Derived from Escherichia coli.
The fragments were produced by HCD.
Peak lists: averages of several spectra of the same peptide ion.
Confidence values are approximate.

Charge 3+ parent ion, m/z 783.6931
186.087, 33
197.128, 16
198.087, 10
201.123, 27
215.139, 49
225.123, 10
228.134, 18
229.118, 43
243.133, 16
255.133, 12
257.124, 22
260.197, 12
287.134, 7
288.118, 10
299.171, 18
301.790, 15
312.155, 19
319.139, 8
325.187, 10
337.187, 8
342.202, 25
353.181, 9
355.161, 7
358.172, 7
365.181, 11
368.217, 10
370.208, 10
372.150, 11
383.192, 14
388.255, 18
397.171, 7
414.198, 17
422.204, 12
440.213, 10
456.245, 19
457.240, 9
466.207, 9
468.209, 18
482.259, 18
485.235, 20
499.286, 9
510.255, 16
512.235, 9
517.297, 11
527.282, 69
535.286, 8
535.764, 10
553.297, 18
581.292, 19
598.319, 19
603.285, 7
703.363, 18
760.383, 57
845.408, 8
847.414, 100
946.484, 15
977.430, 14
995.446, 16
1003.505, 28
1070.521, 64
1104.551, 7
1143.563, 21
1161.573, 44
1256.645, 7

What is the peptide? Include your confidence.
ELS(ph)AEGFNFIGTGVSGGEEGALK
Conf.: 95%

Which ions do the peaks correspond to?
215.139 is a2, 225.123 is b2-H2O, 243.133 is b2, 260.197 is y2, 312.155 is b3-H3PO4, 319.139 is int. GFN, 383.192 is b4-H3PO4, 388.255 is y4, 466.207 is int. GFNF, 499.286 is y5-H2O, 512.235 is b5-H3PO4, 517.297 is y5, 581.292 is y13 2+, 703.363 is y7, 760.383 is y8, 847.414 is y9, 946.484 is y10, 977.430 is b9-H3PO4, 1003.505 is y11, 1104.551 is y12, 1143.563 is y13-H2O, 1161.573 is y13, 1256.645 is y14-H2O

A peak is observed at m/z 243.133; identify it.
Identity of m/z 243.133: b2 - the first 2 residues (EL), charge 1+.